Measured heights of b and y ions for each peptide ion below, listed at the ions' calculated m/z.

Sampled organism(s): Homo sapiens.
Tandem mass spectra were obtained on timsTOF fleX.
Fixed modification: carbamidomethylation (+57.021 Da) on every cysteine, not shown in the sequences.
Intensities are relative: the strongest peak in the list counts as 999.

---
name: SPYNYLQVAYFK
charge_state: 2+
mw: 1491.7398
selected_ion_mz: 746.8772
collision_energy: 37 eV
mzs: [738.346,755.409,866.404,868.493,965.473,1031.556,1036.510,1145.599]
intensities: [678,471,379,459,586,999,597,539]
annotation: ["b6+","y6+","b7+","y7+","b8+","y8+","b9+","y9+"]

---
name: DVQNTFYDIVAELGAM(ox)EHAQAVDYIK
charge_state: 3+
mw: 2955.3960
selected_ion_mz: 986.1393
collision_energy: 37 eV
mzs: [696.335,836.451,868.384,930.962,983.411,987.504,1025.465,1044.547,1045.017,1096.495,1126.549,1160.531,1200.083]
intensities: [807,141,141,577,973,640,679,487,692,166,999,333,500]
annotation: ["y12++","y7+","b7+","y17++","b8+","y18++","b18++","y9+","y19++","b9+","y20++","b21++","y21++"]

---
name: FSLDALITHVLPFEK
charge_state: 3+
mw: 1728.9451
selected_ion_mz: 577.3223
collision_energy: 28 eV
mzs: [732.429,748.430,791.946,792.427,869.488,970.536,998.531,1083.620,1196.704]
intensities: [41,141,130,137,161,999,86,134,106]
annotation: ["y6+","y13++","y14++","b14++","y7+","y8+","b9+","y9+","y10+"]

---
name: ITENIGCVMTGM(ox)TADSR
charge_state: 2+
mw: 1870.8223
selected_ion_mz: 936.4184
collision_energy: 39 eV
mzs: [696.298,753.320,788.361,854.367,887.429,985.408,1084.476]
intensities: [516,699,999,416,450,583,450]
annotation: ["y6+","y7+","b7+","y8+","b8+","y9+","y10+"]

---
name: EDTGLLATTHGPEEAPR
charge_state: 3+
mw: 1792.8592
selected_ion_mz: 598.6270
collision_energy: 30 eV
mzs: [726.336,755.368,892.427,993.475,1094.522,1165.560]
intensities: [999,203,186,626,965,745]
annotation: ["b14++","y7+","y8+","y9+","y10+","y11+"]

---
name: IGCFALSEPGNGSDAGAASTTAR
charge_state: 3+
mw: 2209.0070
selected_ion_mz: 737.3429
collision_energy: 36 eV
mzs: [731.332,878.408,920.443,975.460,1007.475,1032.482,1064.497]
intensities: [597,164,447,388,477,999,567]
annotation: ["y16++","b8+","y10+","b9+","y11+","b10+","y12+"]

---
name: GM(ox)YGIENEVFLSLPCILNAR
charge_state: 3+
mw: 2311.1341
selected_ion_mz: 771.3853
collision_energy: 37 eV
mzs: [843.451,910.361,956.535,1009.430,1043.567,1156.498,1156.651]
intensities: [143,448,169,999,422,71,454]
annotation: ["y7+","b8+","y8+","b9+","y9+","b10+","y10+"]

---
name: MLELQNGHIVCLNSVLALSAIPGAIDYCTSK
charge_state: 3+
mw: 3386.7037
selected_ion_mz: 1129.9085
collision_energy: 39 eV
mzs: [886.398,946.990,957.435,1003.532,1014.456,1047.048,1047.051,1082.566,1111.509,1139.108,1382.662]
intensities: [382,147,543,911,543,426,661,808,999,705,323]
annotation: ["y7+","b17++","y8+","b18++","y9+","b19++","y20++","b20++","y10+","b21++","y13+"]

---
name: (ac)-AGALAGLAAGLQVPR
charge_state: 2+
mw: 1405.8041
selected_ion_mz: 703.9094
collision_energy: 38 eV
mzs: [740.441,795.436,908.520,924.562,981.584,1052.621]
intensities: [132,230,285,340,999,604]
annotation: ["y7+","b10+","b11+","y9+","y10+","y11+"]